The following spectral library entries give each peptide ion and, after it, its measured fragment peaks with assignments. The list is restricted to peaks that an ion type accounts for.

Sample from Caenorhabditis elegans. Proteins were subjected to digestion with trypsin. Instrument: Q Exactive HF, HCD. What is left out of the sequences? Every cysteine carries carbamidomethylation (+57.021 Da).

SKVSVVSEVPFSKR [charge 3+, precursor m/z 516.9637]
120.08 131 imm. F
159.11 50 int(VS-CO)
175.12 235 y1
187.11 129 int(VS)
189.09 30 int(SE-CO)
198.12 28 b2-H2O
199.07 35 int(SE-H2O)
216.13 214 b2
217.08 87 int(SE)
217.13 47 int(PF-CO)
245.13 23 int(PF)
268.16 72 int(VSV-H2O)
286.18 95 int(VSV)
297.19 69 b3-H2O
300.69 23 b6++
315.20 89 b3
316.15 83 int(VSE)
317.69 381 y5++
390.24 90 y3
501.30 46 b5
537.32 219 y4
600.37 75 b6
617.35 35 y5-NH3
634.37 999 y5
687.40 32 b7
733.44 104 y6
798.44 30 b8-H2O
816.45 139 b8
862.48 81 y7
949.50 195 y8
1048.59 37 y9
ID confidence: 99%

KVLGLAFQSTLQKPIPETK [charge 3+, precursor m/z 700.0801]
228.17 70 b2
242.15 84 int(LQ)
248.16 366 y2
323.24 74 b3-H2O
341.25 73 b3
474.25 999 y4
582.39 69 b6
684.40 435 y6
685.39 70 y12++
758.93 76 y13++
812.49 123 y7
936.04 214 y17++
1045.62 75 b10
1241.72 84 y11
ID confidence: 99%